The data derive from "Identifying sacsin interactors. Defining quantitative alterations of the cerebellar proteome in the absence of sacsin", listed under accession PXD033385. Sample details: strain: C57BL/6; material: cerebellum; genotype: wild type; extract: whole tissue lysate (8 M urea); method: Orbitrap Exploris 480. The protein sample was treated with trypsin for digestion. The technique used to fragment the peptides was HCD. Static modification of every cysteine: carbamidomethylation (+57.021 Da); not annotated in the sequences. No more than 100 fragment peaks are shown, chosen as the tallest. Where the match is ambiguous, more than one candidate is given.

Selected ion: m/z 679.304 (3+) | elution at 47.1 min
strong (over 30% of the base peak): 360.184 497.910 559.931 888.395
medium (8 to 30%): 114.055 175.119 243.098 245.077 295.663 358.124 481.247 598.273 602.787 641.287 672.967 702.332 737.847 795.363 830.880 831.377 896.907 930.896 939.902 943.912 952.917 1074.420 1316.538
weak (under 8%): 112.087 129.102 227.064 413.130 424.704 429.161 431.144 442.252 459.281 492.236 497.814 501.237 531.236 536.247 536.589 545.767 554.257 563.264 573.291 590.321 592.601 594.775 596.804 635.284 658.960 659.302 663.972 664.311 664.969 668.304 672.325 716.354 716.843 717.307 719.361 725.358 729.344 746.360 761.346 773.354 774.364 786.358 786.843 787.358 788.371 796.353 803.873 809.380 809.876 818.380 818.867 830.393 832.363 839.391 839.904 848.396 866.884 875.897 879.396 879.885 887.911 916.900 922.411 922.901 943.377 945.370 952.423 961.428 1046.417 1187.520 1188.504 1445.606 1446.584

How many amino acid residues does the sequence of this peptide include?
Number of residues: 16.

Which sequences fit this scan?
(carb)-AEDADMRNELEEMQRR, probability 0.85

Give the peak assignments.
[(112.087, "imm. R-NH3"), (175.119, "y1"), (295.663, "y4^2"), (360.184, "y5^2"), (424.704, "y6^2"), (431.144, "internal-EDAD"), (442.252, "y3-NH3"), (459.281, "y3"), (481.247, "y7^2"), (531.236, "internal-MRNE"), (545.767, "y8^2"), (559.931, "y13^3"), (573.291, "y4-NH3"), (590.321, "y4"), (598.273, "y14^3"), (602.787, "y9^2"), (641.287, "y15^3"), (672.325, "y10-NH3^2"), (702.332, "y5-NH3"), (719.361, "y5"), (737.847, "y11-NH3^2"), (746.360, "y11^2"), (795.363, "y12-NH3^2"), (803.873, "y12^2"), (830.393, "y6-H2O"), (830.880, "y13-NH3^2"), (831.377, "y6-NH3"), (839.391, "y13^2"), (848.396, "y6"), (888.395, "y14-NH3^2"), (896.907, "y14^2"), (952.423, "y15-H2O^2"), (952.917, "y15-NH3^2"), (961.428, "y15^2"), (1188.504, "b10"), (1446.584, "b12")]